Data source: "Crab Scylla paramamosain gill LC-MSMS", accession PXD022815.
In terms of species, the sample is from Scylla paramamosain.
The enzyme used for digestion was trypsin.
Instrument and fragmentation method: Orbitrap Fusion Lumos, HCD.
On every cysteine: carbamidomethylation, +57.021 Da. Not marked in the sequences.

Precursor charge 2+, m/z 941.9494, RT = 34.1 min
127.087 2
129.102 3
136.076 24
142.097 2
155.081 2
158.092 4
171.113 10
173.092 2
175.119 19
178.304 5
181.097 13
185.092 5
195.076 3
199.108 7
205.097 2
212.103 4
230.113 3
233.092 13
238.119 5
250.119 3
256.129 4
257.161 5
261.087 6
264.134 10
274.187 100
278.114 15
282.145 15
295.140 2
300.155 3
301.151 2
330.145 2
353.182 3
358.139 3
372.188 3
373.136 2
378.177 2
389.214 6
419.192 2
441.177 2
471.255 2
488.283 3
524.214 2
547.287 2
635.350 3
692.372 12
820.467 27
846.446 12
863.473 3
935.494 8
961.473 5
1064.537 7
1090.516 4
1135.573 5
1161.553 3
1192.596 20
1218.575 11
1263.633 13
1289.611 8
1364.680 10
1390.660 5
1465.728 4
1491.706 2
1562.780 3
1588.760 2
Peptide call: unidentified